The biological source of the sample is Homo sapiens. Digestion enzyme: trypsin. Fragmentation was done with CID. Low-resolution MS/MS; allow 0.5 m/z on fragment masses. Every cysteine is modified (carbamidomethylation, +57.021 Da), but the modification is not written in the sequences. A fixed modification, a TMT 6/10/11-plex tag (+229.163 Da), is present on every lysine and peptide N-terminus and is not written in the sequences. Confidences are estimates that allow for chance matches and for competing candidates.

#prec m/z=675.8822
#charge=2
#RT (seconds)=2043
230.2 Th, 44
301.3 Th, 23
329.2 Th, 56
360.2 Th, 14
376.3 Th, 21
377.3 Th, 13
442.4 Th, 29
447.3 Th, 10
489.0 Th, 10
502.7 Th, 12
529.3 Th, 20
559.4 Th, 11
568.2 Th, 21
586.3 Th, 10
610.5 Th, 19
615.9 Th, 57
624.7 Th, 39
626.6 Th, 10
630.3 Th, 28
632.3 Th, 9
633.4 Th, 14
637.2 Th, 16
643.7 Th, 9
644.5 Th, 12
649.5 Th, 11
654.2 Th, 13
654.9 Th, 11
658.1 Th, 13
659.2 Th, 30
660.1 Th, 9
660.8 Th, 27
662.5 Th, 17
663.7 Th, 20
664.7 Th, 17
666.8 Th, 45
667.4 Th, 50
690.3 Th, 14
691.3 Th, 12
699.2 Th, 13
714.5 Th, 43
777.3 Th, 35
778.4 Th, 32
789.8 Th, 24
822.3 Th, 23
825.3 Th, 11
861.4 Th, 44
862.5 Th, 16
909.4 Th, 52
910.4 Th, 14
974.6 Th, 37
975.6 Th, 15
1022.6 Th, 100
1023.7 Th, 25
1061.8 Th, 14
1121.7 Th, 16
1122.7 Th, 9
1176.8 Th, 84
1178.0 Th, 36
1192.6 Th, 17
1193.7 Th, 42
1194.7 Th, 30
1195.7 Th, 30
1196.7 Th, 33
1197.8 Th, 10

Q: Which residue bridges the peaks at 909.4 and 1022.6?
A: Gap of 113.2 observed, consistent with residue mass 113.1 for leucine or isoleucine (L/I).

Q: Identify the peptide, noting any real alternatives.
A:
- VISGQFLSDR: almost certain

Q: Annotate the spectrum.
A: 301.3 -> a1 | 329.2 -> b1 | 360.2 -> y3-17 | 442.4 -> b2 | 529.3 -> b3 | 586.3 -> b4 | 666.8 -> prec-18^2 | 714.5 -> b5 | 822.3 -> y7 | 861.4 -> b6 | 862.5 -> b6 13C | 909.4 -> y8 | 910.4 -> y8 13C | 974.6 -> b7 | 975.6 -> b7 13C | 1022.6 -> y9 | 1023.7 -> y9 13C | 1176.8 -> b9 | 1178.0 -> b9 13C

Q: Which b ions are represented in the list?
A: b1, b2, b3, b4, b5, b6, b7 and b9.

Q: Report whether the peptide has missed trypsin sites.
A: None.